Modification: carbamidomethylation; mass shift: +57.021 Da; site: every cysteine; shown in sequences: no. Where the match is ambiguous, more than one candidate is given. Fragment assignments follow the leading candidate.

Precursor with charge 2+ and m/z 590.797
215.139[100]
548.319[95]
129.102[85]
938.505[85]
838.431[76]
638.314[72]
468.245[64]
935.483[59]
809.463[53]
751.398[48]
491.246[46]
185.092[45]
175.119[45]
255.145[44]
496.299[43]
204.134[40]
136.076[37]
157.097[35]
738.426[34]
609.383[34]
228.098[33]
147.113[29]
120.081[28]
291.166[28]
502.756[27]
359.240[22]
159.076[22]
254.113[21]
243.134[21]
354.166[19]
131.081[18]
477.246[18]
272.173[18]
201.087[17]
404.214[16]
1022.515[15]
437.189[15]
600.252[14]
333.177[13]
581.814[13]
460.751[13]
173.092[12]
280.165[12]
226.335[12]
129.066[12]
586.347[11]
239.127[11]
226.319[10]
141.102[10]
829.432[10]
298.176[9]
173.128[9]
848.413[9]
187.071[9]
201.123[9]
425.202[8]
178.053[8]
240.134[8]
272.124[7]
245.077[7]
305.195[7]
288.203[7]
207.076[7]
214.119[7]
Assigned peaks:
| m/z | ion |
|---|---|
| 147.113 | y1 +K |
| 204.134 | y2 +G |
| 333.177 | y3 +E |
| 404.214 | y4 +A |
| 491.246 | y5 +S |
| 638.314 | y6 +F |
| 751.398 | y7 +L |
| 838.431 | y8 +S |
| 935.483 | y9 +P |
| 468.245 | y9(2+) |
| 1022.515 | y10 +S |
| 159.076 | b2 +AS |
| 848.413 | b9 |
| 129.102 | y1-H2O |
| 502.756 | y10-H2O(2+) |
| 228.098 | b3-H2O |
| 131.081 | a2 |
| 254.113 | SSP-H2O internal |
| 272.124 | SSP internal |
| 280.165 | PSL-H2O internal |
| 298.176 | PSL internal |
| 120.081 | imm(F) |
Likeliest peptide: ASSPSLFSAEGK
Estimated confidence: near certain, 99%
Calculated monoisotopic mass: 1179.5772 Da; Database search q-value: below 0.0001; From protein: SH3 domain-containing kinase-binding protein 1 (Sh3kbp1, Q925Q9); Position in protein: 629-640; Neutral mass: 1179.579 Da; Stretches of unproven order: A1-S2

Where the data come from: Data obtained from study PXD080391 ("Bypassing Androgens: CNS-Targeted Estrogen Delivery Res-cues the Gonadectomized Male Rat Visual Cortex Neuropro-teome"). Taxonomy: Rattus norvegicus. Sample details: strain: Brown Norway; material: visual cortex. The enzyme used for digestion was trypsin. Instrument: Orbitrap Exploris 480.